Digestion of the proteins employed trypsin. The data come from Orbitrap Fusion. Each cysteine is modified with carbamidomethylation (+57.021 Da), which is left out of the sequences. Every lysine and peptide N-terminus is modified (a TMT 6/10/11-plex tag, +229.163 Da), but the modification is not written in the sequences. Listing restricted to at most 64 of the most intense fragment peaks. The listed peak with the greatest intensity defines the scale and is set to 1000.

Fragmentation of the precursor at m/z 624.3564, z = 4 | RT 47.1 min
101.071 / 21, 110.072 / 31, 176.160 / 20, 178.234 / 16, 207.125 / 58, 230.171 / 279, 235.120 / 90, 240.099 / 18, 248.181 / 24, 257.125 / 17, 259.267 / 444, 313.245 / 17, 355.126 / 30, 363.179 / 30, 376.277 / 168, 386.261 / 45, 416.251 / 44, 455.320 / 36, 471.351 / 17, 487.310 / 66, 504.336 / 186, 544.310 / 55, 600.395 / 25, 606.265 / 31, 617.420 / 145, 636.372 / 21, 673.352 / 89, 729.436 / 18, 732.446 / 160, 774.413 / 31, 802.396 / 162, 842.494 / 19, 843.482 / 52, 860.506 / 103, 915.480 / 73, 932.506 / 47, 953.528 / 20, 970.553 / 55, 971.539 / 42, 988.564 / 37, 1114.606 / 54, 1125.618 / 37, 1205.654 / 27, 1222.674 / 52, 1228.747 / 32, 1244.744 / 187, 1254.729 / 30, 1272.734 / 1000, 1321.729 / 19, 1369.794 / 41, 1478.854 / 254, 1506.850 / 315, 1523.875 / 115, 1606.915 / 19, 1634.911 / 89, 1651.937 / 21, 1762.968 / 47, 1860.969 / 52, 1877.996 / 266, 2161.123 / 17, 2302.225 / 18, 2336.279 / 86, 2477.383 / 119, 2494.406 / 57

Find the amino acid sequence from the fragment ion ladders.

Since the precursor at m/z 624.3564 has charge 4+, its neutral mass is 2493.396 Da.

y series | from C-terminus | start H2O + H+ (19.018):
y1 376.277: +357.259 = K(+229.16)
y2 504.336: +128.059 = Q
y3 617.420: +113.084 = L/I
y4 732.446: +115.026 = D
y5 860.506: +128.060 = Q
y6 988.564: +128.058 = Q
y7 1125.618: +137.054 = H
y8 1222.674: +97.056 = P
The gap from the last y ion to the whole peptide (MH+) is 1271.73, which corresponds to unidentified residues

b-ion ladder, read starting at the N-terminus, from a single proton (1.007):
b1 416.251: +415.244 = W with the terminal +229.16
b2 544.310: +128.059 = Q
b3 673.352: +129.042 = E
b4 802.396: +129.044 = E
b5 915.480: +113.084 = L/I
b6 1272.734: +357.254 = K(+229.16)
b7 1369.794: +97.060 = P
b8 1506.850: +137.056 = H
b9 1634.911: +128.061 = Q
b10 1762.968: +128.057 = Q
b11 1877.996: +115.028 = D
Going from the last b ion to the whole peptide (MH+ minus water): 598.40 = unidentified residues

This spectrum was matched to WQEEIKPHQQDLQK, which has a computed mass of 2493.395 Da. The steps do not tell L from I, so the letters chosen there are not shown by the ladders.

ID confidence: 99%
Ion assignments: b6 (1272.734); b8 (1506.850); whole tag (230.171); b11 (1877.996); a8 (1478.854); a6 (1244.744); y2 (504.336); y1 (376.277); b4 (802.396); y4 (732.446); y3 (617.420); y5 (860.506); PH internal (235.120); b9 (1634.911); b3 (673.352); b5 (915.480); y2-NH3 (487.310); PH-CO internal (207.125); prec (2494.406); y6-H2O (970.553); b2 (544.310); y5-NH3 (843.482); b11-NH3 (1860.969); y8 (1222.674); b10 (1762.968); b1 (416.251); y6-NH3 (971.539); b7 (1369.794); y6 (988.564); y7 (1125.618); KP internal (455.320); PHQQD internal (606.265); immonium H (110.072); PHQ internal (363.179); b6-H2O (1254.729); y8-NH3 (1205.654); y3-NH3 (600.395); immonium Q (101.071); y5-H2O (842.494); a9 (1606.915); EEIK internal (729.436); IK internal (471.351); QQ internal (257.125)